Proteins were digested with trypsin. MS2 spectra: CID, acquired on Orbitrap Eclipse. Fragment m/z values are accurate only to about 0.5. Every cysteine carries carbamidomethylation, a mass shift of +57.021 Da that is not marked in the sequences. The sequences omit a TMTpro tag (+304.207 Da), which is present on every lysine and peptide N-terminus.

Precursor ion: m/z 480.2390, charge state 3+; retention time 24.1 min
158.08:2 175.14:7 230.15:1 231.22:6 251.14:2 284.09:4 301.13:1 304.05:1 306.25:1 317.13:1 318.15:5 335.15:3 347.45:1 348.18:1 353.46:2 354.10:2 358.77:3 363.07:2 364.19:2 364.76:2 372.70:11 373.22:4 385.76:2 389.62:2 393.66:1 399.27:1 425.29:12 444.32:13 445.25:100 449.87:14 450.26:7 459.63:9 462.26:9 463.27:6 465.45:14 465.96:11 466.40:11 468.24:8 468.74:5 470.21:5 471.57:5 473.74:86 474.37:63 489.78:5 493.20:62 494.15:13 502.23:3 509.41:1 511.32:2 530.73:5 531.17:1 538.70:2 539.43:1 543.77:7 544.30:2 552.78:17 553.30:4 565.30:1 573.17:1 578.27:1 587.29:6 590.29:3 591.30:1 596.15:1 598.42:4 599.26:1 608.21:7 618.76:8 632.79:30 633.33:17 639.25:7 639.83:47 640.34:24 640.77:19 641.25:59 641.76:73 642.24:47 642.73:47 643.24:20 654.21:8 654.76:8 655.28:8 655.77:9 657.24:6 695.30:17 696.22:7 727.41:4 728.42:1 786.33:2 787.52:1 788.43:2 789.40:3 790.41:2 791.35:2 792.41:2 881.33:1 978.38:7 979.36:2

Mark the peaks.
y1 175.14
y2 335.15
y4 493.20
y5 608.21
y6 695.30
y9 978.38
y9^2+ 489.78
b4^2+ 372.70
b6^2+ 473.74
b7^2+ 502.23
b8^2+ 552.78
b9^2+ 632.79
y1-17 158.08
y2-17 318.15
b3-17 598.42
b4-17 727.41
y4 iso1 494.15
b3-17 iso1 599.26
y6 iso1 696.22
b4-17 iso1 728.42
y9 iso1 979.36

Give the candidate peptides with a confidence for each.
RPGESDGTCR 99%

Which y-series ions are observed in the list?
y1, y2, y4, y5, y6 and y9.

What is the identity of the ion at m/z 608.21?
The peak at m/z 608.21 belongs to y5, i.e. the last 5 residues (DGTCR), charge 1+.

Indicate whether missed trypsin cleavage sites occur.
No, none.